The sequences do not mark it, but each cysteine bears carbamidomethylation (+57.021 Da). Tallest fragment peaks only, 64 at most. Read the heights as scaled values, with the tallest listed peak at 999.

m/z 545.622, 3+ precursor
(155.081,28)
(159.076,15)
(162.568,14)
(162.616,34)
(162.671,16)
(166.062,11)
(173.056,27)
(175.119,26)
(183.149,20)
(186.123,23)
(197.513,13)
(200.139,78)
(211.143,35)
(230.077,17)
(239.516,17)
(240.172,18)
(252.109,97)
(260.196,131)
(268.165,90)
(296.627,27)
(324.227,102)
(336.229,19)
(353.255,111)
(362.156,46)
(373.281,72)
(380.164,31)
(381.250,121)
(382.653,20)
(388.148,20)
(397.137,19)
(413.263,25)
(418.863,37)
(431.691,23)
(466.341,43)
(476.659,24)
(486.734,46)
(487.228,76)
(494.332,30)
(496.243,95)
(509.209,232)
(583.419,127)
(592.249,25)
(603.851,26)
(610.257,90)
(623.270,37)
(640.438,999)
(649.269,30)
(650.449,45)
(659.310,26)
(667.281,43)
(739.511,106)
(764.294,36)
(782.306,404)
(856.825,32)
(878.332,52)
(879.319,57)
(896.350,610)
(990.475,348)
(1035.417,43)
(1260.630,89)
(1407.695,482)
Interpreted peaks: 260.196: y2 +LK, 373.281: y3 +I, 583.419: y5 +PL, 640.438: y6 +G, 739.511: y7 +V, 252.109: b2 +HN, 380.164: b3 +Q, 509.209: b4 +E, 610.257: b5 +T, 667.281: b6 +G, 782.306: b7 +D, 896.350: b8 +N, 362.156: b3-H2O, 592.249: b5-H2O, 296.627: b5-H2O++, 649.269: b6-H2O, 764.294: b7-H2O, 382.653: b7-H2O++, 878.332: b8-H2O, 879.319: b8-NH3, 1035.417: b10-NH3, 155.081: internal GP, 159.076: internal TG, 173.056: internal GD, 183.149: internal PL-CO, 211.143: internal PL, 230.077: internal DN, 268.165: internal GPL, 324.227: internal PLI, 381.250: internal GPLI, 388.148: internal TGDN
Best match: HNQETGDNVGPLILK
Confidence in the match: tentative
Other contenders: HNQETGDNVGPLIIK, tentative
Observed mass: 1633.844 Da

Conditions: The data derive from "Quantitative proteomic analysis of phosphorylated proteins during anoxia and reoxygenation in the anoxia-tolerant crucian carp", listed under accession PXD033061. The material is from Carassius carassius. Experimental condition: material: brain; extract: phosphopeptides (TiO2 enrichment). Digestion protease: trypsin. Recorded on Q Exactive.